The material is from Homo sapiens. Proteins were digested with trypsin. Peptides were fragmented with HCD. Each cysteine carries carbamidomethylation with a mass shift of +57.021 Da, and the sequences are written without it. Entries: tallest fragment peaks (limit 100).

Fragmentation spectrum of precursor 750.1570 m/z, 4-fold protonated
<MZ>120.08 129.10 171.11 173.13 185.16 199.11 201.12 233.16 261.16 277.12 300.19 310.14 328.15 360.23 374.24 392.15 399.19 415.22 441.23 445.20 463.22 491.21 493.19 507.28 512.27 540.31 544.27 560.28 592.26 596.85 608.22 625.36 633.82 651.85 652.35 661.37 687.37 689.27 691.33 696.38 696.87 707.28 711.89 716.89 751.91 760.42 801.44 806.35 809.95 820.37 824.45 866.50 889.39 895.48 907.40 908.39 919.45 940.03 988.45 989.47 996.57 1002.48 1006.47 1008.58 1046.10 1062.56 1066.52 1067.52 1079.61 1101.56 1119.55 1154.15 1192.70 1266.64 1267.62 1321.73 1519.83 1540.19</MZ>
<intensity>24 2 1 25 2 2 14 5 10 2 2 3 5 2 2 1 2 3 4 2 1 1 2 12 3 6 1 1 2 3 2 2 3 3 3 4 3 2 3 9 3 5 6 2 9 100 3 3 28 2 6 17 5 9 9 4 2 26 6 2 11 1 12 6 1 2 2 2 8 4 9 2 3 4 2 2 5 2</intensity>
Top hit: TVVDFETDVLFLVPTEIALAQHRANAK
Estimated probability: 0.99
Next best: n/a
PTMs: none; Calculated mass: 2996.5971 Da; Matched intensity: 88%; From protein: Bile salt-activated lipase (CEL, P19835); Location: 403-429; Species: Homo sapiens; Order not fixed by the main ion series: T1-V2, F5-E6, T7-D8, H22-K27
Assignments:
y6: 696.38
y7: 824.45
y8: 895.48
y9: 1008.58
y10: 1079.61
y10^2+: 540.31
y11: 1192.70
y11^2+: 596.85
y12: 1321.73
y12^2+: 661.37
y13^2+: 711.89
y14: 1519.83
y14^2+: 760.42
y14^3+: 507.28
y15^2+: 809.95
y16^2+: 866.50
y17^2+: 940.03
y18^2+: 996.57
y19^2+: 1046.10
y21^2+: 1154.15
b2: 201.12
b3: 300.19
b4: 415.22
b6: 691.33
b8: 907.40
b9: 1006.47
b10: 1119.55
b11: 1266.64
y1-H2O: 129.10
y14-NH3^2+: 751.91
y15-NH3^2+: 801.44
b5-H2O: 544.27
b8-H2O: 889.39
b9-H2O: 988.45
b10-H2O: 1101.56
a2: 173.13
int(PT-CO): 171.11
int(PT): 199.11
int(LF-CO): 233.16
int(LF): 261.16
int(FE): 277.12
int(PTE-H2O): 310.14
int(PTE): 328.15
int(VLF): 360.23
int(DFE): 392.15
int(PTEI): 441.23
int(VDFE): 491.21
int(DFET): 493.19
int(PTEIA): 512.27
int(PTEIAL): 625.36
F immonium: 120.08